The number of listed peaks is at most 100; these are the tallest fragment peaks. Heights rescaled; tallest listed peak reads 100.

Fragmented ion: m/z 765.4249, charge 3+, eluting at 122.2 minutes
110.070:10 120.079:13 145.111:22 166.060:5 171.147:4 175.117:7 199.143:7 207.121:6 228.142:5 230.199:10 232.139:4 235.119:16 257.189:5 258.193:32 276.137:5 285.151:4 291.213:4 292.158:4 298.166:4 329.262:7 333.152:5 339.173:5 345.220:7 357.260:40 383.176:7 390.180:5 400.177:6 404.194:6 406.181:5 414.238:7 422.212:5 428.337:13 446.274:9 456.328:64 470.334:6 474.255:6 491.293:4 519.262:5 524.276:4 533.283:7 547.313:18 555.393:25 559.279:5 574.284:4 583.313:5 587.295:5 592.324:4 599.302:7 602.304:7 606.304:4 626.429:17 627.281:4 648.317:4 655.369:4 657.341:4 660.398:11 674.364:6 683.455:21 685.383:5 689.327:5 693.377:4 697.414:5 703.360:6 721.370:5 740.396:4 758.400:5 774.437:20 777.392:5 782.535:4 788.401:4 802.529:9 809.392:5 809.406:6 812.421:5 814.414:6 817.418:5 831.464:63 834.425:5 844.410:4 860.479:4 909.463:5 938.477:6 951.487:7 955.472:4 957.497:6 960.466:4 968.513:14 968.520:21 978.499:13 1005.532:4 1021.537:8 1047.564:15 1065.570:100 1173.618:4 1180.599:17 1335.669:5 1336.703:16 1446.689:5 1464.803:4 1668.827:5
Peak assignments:
ion	m/z
y10	1065.570
b3	456.328
y8	831.464
b2	357.260
b1	258.193
b4	555.393
y9	968.520
b6	683.455
y7	774.437
y5	547.313
y11	1180.599
b5	626.429
y13	1336.703
int PH	235.119
y10-H2O	1047.564
a3	428.337
immonium F	120.079
y6	660.398
a1	230.199
immonium H	110.070
y4	446.274
y1	175.117
y10++	533.283
y9-NH3	951.487
a2	329.262
y3	345.220
int VV	199.143
int QGVD	400.177
int PH-CO	207.121
int PHGNI	519.262
int HGNI	422.212
y16	1668.827
int PHGN	406.181
int GFQ	333.152
y2	232.139
int QGV	285.151
int VV-CO	171.147
y10-H2O++	524.276
Top hit: [+144.1021]-IVVVAGFQGVDPHGNITTLGR
Probability: 99%
Mods: an iTRAQ 4-plex tag on the N-terminus
Monoisotopic mass: 2293.2664 Da
Order taken from the database: F7-Q8, G9-V10

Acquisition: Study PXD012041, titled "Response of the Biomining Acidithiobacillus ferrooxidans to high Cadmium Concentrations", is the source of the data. This one is from Acidithiobacillus ferrooxidans ATCC 53993. Recorded for this sample: strain: ATCC 53993; material: cells; itraq mix: control (114), adapted to 100 mM CdSO4 (115), 60 min shock in 75 mM CdSO4 (116). Proteolysis was carried out with trypsin. MS instrument: TripleTOF 5600.